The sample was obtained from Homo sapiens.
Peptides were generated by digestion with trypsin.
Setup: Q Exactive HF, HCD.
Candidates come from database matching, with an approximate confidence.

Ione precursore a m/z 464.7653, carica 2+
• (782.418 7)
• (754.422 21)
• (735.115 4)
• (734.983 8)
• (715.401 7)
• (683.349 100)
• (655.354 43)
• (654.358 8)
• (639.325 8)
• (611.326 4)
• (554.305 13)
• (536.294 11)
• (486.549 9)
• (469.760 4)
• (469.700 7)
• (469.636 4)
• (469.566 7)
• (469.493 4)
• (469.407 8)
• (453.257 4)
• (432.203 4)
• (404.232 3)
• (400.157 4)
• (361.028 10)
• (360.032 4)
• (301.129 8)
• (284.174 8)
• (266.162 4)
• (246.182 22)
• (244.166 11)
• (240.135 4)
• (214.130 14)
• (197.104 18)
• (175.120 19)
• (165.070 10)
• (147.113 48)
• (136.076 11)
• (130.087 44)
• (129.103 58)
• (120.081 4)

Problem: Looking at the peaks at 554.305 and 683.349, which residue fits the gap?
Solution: The distance between the peaks is 129.044, which fits the residue mass of glutamate (E), 129.043.

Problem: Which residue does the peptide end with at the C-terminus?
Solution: K, that is, lysine.

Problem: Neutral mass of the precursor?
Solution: 927.516 Da, from (m/z − 1.00728) × 2.

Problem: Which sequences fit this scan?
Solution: GRPAATEVK (prob. 0.99)

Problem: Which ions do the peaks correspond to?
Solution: {"147.113": "y1", "246.182": "y2", "715.401": "y7", "214.130": "b2", "453.257": "b5", "554.305": "b6", "683.349": "b7", "782.418": "b8", "129.103": "y1-H2O", "130.087": "y1-NH3", "197.104": "b2-NH3", "536.294": "b6-H2O", "655.354": "a7", "754.422": "a8", "240.135": "int(PAA)"}

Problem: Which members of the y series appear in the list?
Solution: y1, y2 and y7.

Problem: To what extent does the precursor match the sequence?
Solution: The error is +2.4 ppm relative to the theoretical m/z of 464.7642.